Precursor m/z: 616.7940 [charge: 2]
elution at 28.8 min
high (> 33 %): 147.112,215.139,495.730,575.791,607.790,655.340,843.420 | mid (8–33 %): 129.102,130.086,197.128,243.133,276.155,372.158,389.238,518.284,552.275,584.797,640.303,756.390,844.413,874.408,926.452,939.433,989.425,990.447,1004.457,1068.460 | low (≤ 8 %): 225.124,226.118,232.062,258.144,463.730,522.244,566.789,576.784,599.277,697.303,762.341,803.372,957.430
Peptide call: ELM[Oxidation]STHELEK (very high)
PTMs: oxidation on M3
Precursor error: -1.6 ppm
Share of listed intensity explained: 72%
From protein: Microtubule-associated tumor suppressor candidate 2 (MTUS2, Q5JR59)
Location: 1169-1178
Measured neutral mass: 1231.573 Da
Order not fixed by the main ion series: none
Peak assignments: y1+ at 147.112, y2+ at 276.155, y3+ at 389.238, y4+ at 518.284, y5+ at 655.340, y6+ at 756.390, y7+ at 843.420, y8+ at 990.447, y8++ at 495.730, y9++ at 552.275, b2+ at 243.133, b8+ at 957.430, y1-H2O+ at 129.102, y1-NH3+ at 130.086, y2-H2O+ at 258.144, y8-CH4SO+ at 926.452, y8-CH4SO++ at 463.730, b2-H2O+ at 225.124, b3-H2O+ at 372.158, b6-H2O+ at 697.303, b9-H2O+ at 1068.460, a2+ at 215.139, prec-CH4SO++ at 584.797, prec-H2O++ at 607.790

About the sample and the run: Origin (species): Homo sapiens. How were the ions fragmented? By HCD.